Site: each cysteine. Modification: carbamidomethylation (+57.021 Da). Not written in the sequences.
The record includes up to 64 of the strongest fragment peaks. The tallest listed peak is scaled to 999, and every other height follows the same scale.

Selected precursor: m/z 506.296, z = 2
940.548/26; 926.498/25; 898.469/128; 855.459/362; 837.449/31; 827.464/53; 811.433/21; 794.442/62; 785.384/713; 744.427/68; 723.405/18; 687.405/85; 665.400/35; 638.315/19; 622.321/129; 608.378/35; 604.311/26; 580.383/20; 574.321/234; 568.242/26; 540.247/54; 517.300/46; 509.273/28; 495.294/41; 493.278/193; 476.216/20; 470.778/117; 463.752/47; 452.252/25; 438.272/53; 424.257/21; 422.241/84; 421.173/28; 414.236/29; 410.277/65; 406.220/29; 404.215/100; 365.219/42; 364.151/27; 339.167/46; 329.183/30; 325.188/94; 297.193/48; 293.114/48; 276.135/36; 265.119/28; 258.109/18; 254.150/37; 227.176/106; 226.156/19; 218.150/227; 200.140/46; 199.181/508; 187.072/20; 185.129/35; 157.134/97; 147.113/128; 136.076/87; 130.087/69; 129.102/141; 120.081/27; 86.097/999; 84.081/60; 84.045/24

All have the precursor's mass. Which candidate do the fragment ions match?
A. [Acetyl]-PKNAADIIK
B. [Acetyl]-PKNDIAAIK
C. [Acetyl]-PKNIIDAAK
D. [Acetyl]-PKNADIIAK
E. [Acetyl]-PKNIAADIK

Option: C; peptide: [Acetyl]-PKNIIDAAK.

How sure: almost certain, 99%
Fragment ions: y1 +K at 147.113, y2 +A at 218.150, y4 +DA at 404.215, y5 +I at 517.300, y7 +NI at 744.427, b4 at 495.294, b5 +I at 608.378, b6 +D at 723.405, b7 +A at 794.442, y1-H2O at 129.102, y1-NH3 at 130.087, y2-H2O at 200.140, a5 at 580.383, internal DAA at 258.109, imm. K-NH3 at 84.081, imm. L/I at 86.097